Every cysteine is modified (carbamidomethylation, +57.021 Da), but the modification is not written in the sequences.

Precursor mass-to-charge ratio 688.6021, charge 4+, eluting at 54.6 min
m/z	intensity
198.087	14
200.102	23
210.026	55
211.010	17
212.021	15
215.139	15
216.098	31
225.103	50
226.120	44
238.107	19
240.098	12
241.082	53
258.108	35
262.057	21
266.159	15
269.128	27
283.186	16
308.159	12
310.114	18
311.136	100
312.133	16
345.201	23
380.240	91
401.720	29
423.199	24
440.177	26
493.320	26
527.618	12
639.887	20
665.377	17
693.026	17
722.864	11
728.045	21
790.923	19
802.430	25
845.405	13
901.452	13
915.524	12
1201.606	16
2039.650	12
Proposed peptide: EAQELSQNSAIK(+8)QDAQSLHGDIPQK(+8) (confidence 80%); or EQAELSQNSAIK(+8)QDAQSLHGDIPQK(+8) (confidence 10%)
The peaks leave doubt about the order of one residue pair.
Assigned peaks (best match):
198.087	14	n/a
200.102	23	n/a
210.026	55	n/a
211.010	17	n/a
212.021	15	n/a
215.139	15	n/a
216.098	31	n/a
225.103	50	n/a
226.120	44	n/a
238.107	19	n/a
240.098	12	n/a
241.082	53	n/a
258.108	35	n/a
262.057	21	n/a
266.159	15	y2-17
269.128	27	n/a
283.186	16	y2
308.159	12	n/a
310.114	18	internal HGD
311.136	100	b3-18
312.133	16	n/a
345.201	23	n/a
380.240	91	y3
401.720	29	y7^2+
423.199	24	internal LHGD
440.177	26	b4-18
493.320	26	y4
527.618	12	y14^3+
639.887	20	n/a
665.377	17	y6
693.026	17	n/a
722.864	11	y13^2+
728.045	21	n/a
790.923	19	y14^2+
802.430	25	y7
845.405	13	n/a
901.452	13	n/a
915.524	12	y8
1201.606	16	n/a
2039.650	12	n/a

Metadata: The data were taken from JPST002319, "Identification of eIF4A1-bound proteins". Material from Homo sapiens was analysed. SILAC labelling (light naive, heavy SBP-eIF4A1); streptavidin pulldown from lysates; pulldowns pooled; LC-MS/MS on Q Exactive. The sample: strain: HEK293; material: cells; extract: streptavidin pulldown; silac mix: light naive cells vs heavy SBP-tagged eIF4A1-expressing cells. The proteins underwent trypsin digestion. The measurements were made on Q Exactive.